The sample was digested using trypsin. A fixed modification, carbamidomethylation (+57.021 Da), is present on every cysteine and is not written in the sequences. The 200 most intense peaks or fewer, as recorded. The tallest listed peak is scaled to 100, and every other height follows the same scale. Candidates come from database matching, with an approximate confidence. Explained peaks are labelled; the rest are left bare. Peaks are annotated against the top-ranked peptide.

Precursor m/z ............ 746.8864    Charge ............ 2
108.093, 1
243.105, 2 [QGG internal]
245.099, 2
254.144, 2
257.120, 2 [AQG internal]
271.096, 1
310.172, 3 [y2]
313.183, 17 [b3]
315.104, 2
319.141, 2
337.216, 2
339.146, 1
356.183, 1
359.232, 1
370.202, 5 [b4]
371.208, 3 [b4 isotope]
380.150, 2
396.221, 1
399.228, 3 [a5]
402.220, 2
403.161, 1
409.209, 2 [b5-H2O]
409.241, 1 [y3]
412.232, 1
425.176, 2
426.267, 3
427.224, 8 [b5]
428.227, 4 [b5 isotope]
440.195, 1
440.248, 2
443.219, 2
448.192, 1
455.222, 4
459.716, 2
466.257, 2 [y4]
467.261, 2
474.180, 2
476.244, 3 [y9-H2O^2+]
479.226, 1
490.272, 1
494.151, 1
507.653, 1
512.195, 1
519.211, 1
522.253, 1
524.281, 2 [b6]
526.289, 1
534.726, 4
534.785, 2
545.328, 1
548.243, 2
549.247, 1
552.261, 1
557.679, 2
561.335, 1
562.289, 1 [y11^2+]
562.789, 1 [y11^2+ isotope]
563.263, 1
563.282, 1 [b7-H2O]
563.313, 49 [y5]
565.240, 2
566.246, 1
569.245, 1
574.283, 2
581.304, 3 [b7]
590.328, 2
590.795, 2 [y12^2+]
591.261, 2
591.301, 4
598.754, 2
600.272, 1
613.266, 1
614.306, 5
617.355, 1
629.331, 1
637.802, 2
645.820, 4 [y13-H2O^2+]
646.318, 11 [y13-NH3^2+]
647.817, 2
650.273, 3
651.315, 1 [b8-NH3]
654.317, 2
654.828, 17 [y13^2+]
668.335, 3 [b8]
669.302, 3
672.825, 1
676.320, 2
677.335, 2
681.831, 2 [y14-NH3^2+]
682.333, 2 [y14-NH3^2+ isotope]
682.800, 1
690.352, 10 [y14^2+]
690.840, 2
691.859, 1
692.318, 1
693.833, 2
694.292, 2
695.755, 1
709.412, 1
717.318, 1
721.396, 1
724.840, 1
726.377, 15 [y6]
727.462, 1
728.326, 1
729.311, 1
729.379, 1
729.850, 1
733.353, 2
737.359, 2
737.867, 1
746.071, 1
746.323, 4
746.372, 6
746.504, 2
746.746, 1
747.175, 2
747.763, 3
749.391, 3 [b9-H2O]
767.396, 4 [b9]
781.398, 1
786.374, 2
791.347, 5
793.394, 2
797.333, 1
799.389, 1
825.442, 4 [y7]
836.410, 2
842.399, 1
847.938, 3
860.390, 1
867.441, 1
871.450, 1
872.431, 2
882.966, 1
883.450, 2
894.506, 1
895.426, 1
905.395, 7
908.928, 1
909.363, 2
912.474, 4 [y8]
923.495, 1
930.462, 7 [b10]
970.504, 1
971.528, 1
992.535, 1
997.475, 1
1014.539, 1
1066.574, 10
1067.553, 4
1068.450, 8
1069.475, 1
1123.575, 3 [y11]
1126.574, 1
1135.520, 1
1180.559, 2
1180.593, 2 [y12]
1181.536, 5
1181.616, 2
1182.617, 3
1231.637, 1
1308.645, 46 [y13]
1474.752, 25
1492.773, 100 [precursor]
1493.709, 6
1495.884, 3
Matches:
#1 IAQGGPGSVYPGVYK 0.99
Modified residues: none
Elemental formula: C69H105N17O20
Mass error: -9.3 ppm
Matched intensity: 55%
Bond coverage: 13 of 14
Neutral mass: 1491.758 Da
Cleavage: one end was not made by the enzyme
Residues whose order the peaks leave open: Y14-K15